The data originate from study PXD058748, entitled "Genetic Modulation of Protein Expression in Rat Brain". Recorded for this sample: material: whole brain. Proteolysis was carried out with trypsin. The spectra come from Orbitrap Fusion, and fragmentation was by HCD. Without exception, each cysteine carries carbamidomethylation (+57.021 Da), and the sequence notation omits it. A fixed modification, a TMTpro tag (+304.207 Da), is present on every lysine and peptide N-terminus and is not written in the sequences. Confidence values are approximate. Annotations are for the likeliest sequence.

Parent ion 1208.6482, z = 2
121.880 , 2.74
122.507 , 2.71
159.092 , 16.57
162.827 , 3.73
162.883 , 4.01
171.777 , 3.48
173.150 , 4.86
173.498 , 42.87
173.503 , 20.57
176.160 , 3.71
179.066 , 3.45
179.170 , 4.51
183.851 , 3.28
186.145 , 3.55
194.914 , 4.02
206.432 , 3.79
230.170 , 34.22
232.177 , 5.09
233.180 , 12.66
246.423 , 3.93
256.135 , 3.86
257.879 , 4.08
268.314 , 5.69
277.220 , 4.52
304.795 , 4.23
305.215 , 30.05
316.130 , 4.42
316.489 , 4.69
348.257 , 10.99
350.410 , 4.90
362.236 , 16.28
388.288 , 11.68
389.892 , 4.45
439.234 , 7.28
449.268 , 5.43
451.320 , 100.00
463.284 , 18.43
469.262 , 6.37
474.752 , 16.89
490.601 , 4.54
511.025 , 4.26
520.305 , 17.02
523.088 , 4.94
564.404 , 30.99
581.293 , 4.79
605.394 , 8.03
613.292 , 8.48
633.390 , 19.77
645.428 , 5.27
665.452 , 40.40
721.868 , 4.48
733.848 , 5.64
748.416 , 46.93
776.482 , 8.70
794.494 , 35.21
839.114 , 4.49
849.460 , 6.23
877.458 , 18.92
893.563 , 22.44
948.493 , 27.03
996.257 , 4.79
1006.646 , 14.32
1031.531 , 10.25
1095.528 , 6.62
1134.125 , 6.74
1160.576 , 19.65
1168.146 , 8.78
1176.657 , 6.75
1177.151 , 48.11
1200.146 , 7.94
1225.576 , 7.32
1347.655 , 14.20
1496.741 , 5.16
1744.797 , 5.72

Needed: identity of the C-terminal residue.
Lysine, symbol K.

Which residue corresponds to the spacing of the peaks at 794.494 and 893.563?
The gap amounts to 99.069; the matching residue is valine (V) at residue mass 99.068.

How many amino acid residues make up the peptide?
It has 16 residues.

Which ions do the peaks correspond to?
451.320 y1+, 564.404 y2+, 665.452 y3+, 794.494 y4+, 893.563 y5+, 1006.646 y6+, 362.236 b1+, 463.284 b2+, 520.305 b3+, 633.390 b4+, 748.416 b5+, 877.458 b6+, 948.493 b7+, 1095.528 b8+, 776.482 y4-H2O+, 1031.531 b8-CH4SO+, 1160.576 b9-CH4SO+, 605.394 a4+, 849.460 a6+, 1176.657 precursor-CH4SO++, 1200.146 precursor-NH3++, 316.130 internal-EW, 159.092 imm W, 305.215 whole tag

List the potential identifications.
  GTGLDEAM[Oxidation]EWLVETLK [99%]

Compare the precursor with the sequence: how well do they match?
-1.4 ppm, based on a calculated m/z of 1208.6499.